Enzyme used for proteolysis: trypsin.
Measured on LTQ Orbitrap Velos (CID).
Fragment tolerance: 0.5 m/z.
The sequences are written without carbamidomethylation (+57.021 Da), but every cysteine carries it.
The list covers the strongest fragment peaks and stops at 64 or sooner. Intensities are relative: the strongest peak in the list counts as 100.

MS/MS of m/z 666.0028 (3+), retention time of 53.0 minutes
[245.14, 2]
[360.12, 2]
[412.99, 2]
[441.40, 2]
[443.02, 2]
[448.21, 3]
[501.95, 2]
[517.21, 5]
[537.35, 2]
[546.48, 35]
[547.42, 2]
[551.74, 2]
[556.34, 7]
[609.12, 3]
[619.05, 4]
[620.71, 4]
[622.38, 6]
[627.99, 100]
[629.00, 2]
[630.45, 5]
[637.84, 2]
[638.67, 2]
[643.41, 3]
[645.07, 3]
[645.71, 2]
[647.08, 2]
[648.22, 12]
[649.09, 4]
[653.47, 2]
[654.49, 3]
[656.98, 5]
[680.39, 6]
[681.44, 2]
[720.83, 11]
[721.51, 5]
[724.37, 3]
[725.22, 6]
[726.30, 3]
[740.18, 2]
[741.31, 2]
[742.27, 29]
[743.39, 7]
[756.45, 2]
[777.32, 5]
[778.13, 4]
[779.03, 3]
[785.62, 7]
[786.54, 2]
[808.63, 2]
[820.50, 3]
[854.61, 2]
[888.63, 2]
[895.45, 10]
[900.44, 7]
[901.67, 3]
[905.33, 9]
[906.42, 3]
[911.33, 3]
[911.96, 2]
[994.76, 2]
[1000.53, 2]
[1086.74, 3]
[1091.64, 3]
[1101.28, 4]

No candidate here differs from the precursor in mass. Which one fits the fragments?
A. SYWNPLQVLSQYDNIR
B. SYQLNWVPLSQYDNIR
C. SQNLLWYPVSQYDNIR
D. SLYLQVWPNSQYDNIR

C
Matched fragment ions of the b and y series: 7 for A, 6 for B, 16 for C and 7 for D.

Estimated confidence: firm
Marked peaks:
  627.99 y10 2+
  546.48 y9 2+
  742.27 b6
  720.83 y11 2+
  895.45 y7
  905.33 b7
  556.34 b5
  743.39 b6 iso1
  680.39 y5
  777.32 y12 2+
  517.21 y4
  724.37 b6-H2O
  906.42 b7 iso1
  1091.64 y9
  681.44 y5 iso1
  443.02 b4